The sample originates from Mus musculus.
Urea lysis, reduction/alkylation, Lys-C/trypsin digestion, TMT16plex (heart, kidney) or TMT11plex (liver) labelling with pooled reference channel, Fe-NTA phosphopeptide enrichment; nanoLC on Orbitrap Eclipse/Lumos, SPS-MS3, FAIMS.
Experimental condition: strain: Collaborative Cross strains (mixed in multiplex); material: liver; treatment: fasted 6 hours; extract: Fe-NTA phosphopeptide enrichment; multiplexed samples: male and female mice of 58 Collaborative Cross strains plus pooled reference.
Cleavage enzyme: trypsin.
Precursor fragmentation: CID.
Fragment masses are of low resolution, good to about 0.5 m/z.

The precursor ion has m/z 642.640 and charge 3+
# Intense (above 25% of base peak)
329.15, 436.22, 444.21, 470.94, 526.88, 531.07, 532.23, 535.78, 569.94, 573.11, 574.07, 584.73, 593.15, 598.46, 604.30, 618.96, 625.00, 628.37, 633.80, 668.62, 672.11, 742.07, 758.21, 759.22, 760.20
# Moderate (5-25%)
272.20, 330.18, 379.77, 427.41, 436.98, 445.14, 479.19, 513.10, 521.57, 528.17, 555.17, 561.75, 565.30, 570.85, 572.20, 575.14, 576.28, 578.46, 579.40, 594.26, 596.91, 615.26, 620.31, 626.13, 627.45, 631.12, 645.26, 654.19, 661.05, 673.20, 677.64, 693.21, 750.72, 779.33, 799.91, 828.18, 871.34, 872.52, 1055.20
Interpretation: (tmt)-DSVINLS(ph)ESVEDGPR [strong] or (tmt)-DSVINLSES(ph)VEDGPR [very weak]
Modified residues: a TMT 6/10/11-plex tag on the N-terminus and phosphorylation on S7 | Formula: C74[13C]4H130N20[15N]O33P | Monoisotopic mass: 1924.8982 Da | Intensity explained: 46% | Bond coverage: 9 of 14 | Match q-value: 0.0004 | Protein match: Alpha-mannosidase 2 (Man2a1, P27046) | Protein positions: 74-88 | Neutral mass: 1924.898 Da | Order not fixed by the main ion series: D1-V3, I4-N5, S7-E8, P14-R15
Peak labels (top candidate):
| m/z | ion |
|---|---|
| 272.20 | y_2 |
| 329.15 | y_3 |
| 444.21 | y_4 |
| 573.11 | y_5 |
| 672.11 | y_6 |
| 759.22 | y_7 |
| 1055.20 | y_9 |
| 528.17 | y_9^2 |
| 531.07 | b_3 |
| 758.21 | b_5 |
| 871.34 | b_6 |
| 677.64 | b_10^2 |
| 742.07 | b_11^2 |
| 828.18 | b_13^2 |
| 555.17 | y_5-H2O |
| 654.19 | y_6-H2O |
| 479.19 | y_9-H3PO4^2 |
| 513.10 | b_3-H2O |
| 470.94 | b_7-H3PO4^2 |
| 535.78 | y_10-H3PO4^2 or b_8-H3PO4^2 |
| 584.73 | y_10^2 or b_8^2 |
| 445.14 | y_4 isotope |
| 574.07 | y_5 isotope |
| 760.20 | y_7 isotope |